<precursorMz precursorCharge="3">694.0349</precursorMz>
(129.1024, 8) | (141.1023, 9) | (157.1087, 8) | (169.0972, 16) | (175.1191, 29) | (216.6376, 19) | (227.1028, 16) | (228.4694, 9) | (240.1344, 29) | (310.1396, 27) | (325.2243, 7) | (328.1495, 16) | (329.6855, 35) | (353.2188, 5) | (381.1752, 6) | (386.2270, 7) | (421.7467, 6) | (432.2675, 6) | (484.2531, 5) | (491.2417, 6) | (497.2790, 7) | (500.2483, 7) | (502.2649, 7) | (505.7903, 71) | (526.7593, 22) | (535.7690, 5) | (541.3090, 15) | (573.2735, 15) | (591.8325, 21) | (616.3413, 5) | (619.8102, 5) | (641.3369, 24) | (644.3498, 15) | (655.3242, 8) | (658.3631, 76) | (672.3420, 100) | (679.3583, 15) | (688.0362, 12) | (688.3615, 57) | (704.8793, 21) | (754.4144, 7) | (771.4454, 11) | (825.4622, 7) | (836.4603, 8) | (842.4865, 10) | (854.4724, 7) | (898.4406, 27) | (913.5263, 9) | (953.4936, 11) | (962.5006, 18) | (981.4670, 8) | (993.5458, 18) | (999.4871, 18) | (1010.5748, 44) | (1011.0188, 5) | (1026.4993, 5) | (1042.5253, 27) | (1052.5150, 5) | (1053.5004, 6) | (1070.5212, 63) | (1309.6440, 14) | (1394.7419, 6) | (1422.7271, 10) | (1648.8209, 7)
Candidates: {"RNTNSVPETAPAAIPET[Formyl]KR": "high"}
PTMs: formylation on T17
Elemental formula: C87H146N28O31
Bonds covered: 12 of 18
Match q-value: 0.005
Protein: Double-stranded RNA-specific adenosine deaminase (ADAR, P55265)
Location: 367-385
Protein's organism: Homo sapiens
Residues whose order the peaks leave open: N2-S5, P7-E8, P15-E16, T17-K18
Identified fragments: 175.12 y_1, 432.27 y_3, 216.64 y_3++, 658.36 y_5, 329.69 y_5++, 771.45 y_6, 386.23 y_6++, 842.49 y_7, 421.75 y_7++, 913.53 y_8, 1010.57 y_9, 505.79 y_9++, 541.31 y_10++, 591.83 y_11++, 704.88 y_13++, 754.41 y_14++, 962.50 y_18++, 573.27 b_5, 672.34 b_6, 898.44 b_8, 999.49 b_9, 500.25 b_9++, 1070.52 b_10, 535.77 b_10++, 619.81 b_12++, 1309.64 b_13, 655.32 b_13++, 1422.73 b_14, 1648.82 b_16, 953.49 b_18++, 157.11 y_1-H2O, 641.34 y_5-NH3, 825.46 y_7-NH3, 993.55 y_9-NH3, 497.28 y_9-NH3++, 981.47 b_9-H2O, 491.24 b_9-H2O++, 1052.52 b_10-H2O, 1053.50 b_10-NH3, 526.76 b_10-H2O++, 644.35 a_6, 1394.74 a_14, 688.04 precursor-H2O+++, 688.36 precursor-NH3+++, 141.10 int(AP-CO), 169.10 int(AP), 227.10 int(PE), 240.13 int(APA), 353.22 int(PAAI)

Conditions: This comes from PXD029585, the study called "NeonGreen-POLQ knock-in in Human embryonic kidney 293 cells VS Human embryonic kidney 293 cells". Derived from Homo sapiens. The sample: strain: HEK-293T; material: nuclear extract; extract: mNeonGreen-Trap immunoprecipitation. The proteins underwent trypsin digestion. Instrument: Orbitrap Exploris 480, HCD.